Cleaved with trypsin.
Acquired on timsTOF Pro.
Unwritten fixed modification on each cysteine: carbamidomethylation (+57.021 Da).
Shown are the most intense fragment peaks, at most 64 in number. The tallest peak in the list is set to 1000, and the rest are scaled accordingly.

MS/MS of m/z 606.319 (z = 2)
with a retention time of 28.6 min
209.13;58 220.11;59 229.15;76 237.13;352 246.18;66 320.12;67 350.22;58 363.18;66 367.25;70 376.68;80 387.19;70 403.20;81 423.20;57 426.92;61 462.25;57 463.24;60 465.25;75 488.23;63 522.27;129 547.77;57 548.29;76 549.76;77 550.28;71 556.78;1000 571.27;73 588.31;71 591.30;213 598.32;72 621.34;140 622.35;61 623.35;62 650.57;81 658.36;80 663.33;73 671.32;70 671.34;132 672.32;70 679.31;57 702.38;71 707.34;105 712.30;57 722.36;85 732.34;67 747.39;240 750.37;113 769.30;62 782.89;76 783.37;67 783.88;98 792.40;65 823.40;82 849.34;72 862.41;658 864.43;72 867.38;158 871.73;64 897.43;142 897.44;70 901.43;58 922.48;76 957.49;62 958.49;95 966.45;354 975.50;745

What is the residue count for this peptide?
Residues: 11.

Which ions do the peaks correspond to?
246.18  y2 +VK
591.30  y5 +ETD
747.39  y7 +GV
862.41  y8 +D
975.50  y9 +I
556.78  y10 2+ +H
237.13  b2 +VH
350.22  b3 +I
522.27  b5 +DG
621.34  b6 +V
750.37  b7 +E
966.45  b9 +TD
229.15  y2-NH3
423.20  y8-NH3 2+
957.49  y9-H2O
547.77  y10-H2O 2+
387.19  int GVET

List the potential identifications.
VHIDGVETDVK (99%)